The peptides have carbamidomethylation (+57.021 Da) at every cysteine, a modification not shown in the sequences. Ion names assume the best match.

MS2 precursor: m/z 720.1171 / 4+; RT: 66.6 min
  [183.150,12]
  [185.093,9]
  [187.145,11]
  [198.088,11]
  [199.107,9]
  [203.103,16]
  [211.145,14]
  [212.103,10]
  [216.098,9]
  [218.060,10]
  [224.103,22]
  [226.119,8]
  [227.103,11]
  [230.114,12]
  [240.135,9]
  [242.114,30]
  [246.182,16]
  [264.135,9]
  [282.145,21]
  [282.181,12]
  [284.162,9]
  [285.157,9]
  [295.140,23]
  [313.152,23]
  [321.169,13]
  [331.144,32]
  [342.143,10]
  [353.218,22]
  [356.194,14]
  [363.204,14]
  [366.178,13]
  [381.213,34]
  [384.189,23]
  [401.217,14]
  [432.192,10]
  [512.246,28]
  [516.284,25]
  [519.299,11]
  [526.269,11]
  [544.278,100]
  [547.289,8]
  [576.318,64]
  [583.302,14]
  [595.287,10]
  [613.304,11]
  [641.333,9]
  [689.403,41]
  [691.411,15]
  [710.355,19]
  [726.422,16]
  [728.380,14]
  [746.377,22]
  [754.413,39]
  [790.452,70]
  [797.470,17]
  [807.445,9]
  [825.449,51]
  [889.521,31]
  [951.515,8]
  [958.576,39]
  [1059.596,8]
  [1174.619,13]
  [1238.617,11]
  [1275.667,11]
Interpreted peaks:
y2 +VK: 246.182
y4 +CL: 519.299
y5 +G: 576.318
y6 +L: 689.403
y7 +T: 790.452
y8 +V: 889.521
y11 +N(+0.98)SM(+15.99): 1238.617
b2 +TT: 203.103
b7: 746.377
y10-64: 1059.596
y11-64: 1174.619
y12-64: 1275.667
b2-18: 185.093
b3-18: 282.145
internal-GSA-18: 198.088
internal-SAA-18: 212.103
internal-GSA: 216.098
internal-PGS-18: 224.103
internal-APG: 226.119
internal-SAA: 230.114
internal-PGS: 242.114
internal-PLA: 282.181
internal-PSV: 284.162
internal-APGS: 313.152
internal-LGC: 331.144
internal-PPSV: 381.213
internal-PGSAA: 384.189
internal-TLGC: 432.192
internal-PGSAAQ: 512.246
internal-PPSVY: 544.278
internal-PPSVYP: 641.333
First choice: TTPPSVYPLAPGSAAQTN(+0.98)SM(+15.99)VTLGCLVK (moderate, 75%); else TTPPSVYPLAPGSAAQ(+0.98)TNSM(+15.99)VTLGCLVK (very weak, 5%)
Localization is not certain.
Observed mass: 2876.439 Da

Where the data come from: Protease: trypsin. Acquired on Q Exactive with HCD.